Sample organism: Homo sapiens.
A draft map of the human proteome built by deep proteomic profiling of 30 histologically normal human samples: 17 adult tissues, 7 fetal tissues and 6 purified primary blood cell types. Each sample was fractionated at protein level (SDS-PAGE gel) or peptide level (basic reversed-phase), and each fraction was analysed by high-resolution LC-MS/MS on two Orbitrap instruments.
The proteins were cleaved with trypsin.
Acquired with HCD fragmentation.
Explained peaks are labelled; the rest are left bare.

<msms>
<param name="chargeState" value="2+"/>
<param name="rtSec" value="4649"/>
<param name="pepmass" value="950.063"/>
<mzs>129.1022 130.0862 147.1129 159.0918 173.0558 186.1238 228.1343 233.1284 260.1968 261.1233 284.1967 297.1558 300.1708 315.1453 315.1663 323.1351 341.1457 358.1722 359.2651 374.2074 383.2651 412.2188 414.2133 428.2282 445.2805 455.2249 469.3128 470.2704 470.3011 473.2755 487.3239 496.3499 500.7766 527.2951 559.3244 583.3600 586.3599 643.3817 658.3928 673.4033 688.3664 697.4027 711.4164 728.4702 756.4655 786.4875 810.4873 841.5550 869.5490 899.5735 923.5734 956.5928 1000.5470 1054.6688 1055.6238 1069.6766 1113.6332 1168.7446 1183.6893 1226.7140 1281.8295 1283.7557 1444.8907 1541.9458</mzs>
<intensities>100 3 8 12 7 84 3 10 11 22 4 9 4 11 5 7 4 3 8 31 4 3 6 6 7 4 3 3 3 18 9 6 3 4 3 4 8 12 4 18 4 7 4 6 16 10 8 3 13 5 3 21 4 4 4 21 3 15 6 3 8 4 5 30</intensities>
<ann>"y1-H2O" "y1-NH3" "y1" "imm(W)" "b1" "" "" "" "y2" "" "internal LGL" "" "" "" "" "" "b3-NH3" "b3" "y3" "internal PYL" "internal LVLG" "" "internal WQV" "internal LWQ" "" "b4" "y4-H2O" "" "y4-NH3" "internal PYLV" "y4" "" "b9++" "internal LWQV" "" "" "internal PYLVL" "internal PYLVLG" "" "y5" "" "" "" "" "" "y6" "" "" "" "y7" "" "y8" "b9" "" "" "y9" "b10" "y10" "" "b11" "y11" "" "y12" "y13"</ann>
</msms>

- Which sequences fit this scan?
  (carb)-EGKPYLVLGLLWQVIK
Assignment confidence: almost certain, 99%

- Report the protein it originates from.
  Plastin-2 (LCP1, P13796), residues 218 to 233.

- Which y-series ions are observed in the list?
  y1, y2, y3, y4, y5, y6, y7, y8, y9, y10, y11, y12 and y13.